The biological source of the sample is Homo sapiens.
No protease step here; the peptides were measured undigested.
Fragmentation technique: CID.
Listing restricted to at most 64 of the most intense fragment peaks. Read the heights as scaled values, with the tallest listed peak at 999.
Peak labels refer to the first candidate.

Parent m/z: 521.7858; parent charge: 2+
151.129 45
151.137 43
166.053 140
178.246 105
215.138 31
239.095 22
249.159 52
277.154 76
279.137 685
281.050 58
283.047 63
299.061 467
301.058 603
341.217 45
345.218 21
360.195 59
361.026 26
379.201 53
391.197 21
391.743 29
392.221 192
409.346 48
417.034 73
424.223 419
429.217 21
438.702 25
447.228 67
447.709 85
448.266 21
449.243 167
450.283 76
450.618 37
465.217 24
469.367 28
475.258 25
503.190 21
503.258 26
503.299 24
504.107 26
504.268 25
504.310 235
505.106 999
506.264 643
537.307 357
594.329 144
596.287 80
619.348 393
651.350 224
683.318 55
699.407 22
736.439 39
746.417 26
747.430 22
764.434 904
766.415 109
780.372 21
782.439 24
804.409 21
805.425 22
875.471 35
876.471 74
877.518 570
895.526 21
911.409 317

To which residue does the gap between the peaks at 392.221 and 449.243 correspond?
The spacing of 57.022 matches glycine (G), whose residue mass is 57.021.

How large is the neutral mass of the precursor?
Mass (neutral) 1041.557 Da, computed as (m/z − 1.00728) × 2.

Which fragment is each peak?
  764.434 b7
  279.137 y2
  506.264 y5
  877.518 b8
  424.223 b3
  619.348 y6
  537.307 b4
  651.350 b6
  392.221 y3
  449.243 y4
  594.329 b5
  166.053 y1
  766.415 y7
  277.154 b2
  249.159 a2
  341.217 internal LGGI
  736.439 a7
  215.138 y2-CH4SO
  746.417 b7-H2O

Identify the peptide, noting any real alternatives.
#1 YLFLGGILM(+15.99) | very strong, 99%
Probable second peptide in the scan: FPGFFSPML/2 at m/z 521.76, with y3 360.195, y4 447.228, b5 596.287, b6 683.318, b7 780.372, b8 911.409